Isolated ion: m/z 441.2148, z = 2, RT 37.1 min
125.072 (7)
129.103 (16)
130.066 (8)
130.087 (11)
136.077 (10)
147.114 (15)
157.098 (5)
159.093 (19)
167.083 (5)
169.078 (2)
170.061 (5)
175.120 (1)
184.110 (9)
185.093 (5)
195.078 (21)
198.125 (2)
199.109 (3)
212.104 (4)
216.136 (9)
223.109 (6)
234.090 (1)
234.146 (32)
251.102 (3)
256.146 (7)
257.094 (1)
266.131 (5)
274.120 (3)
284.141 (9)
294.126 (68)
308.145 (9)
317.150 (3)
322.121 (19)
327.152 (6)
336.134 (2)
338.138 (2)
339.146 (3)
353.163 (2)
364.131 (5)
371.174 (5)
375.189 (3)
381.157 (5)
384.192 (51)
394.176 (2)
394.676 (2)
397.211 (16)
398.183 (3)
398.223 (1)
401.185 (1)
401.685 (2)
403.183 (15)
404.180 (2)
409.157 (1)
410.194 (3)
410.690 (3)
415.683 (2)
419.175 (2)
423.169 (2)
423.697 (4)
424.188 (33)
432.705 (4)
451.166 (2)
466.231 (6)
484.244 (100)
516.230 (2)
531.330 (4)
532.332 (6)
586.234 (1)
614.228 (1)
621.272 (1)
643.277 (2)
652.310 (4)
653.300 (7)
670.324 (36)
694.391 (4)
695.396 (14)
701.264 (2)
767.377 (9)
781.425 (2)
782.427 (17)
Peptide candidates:
* NPWSYSK	high, 99%
Modified residues: none
Backbone bonds with an ion: 6 of 6
From protein: Glutamyl-tRNA(Gln) amidotransferase subunit A, mitochondrial (QRSL1, Q9H0R6)
Residues: 140-146
Species: Homo sapiens
Precursor neutral mass: 880.415 Da
Peak annotations: 147.11: y1 | 234.15: y2 | 397.21: y3 | 484.24: y4 | 670.32: y5 | 767.38: y6 | 384.19: y6++ | 212.10: b2 | 398.18: b3 | 129.10: y1-H2O | 130.09: y1-NH3 | 216.14: y2-H2O | 466.23: y4-H2O | 652.31: y5-H2O | 653.30: y5-NH3 | 327.15: y5-NH3++ | 375.19: y6-H2O++ | 195.08: b2-NH3 | 381.16: b3-NH3 | 184.11: a2 | 432.71: precursor-NH3++ | 256.15: int(PW-CO) | 274.12: int(WS) | 284.14: int(PW) | 338.14: int(SYS) | 353.16: int(PWS-H2O) | 371.17: int(PWS) | 621.27: int(PWSYS) | 136.08: Y immonium | 159.09: W immonium

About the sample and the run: The sample was prepared from Homo sapiens. Peptides were produced with trypsin as the protease. The data were collected using HCD fragmentation.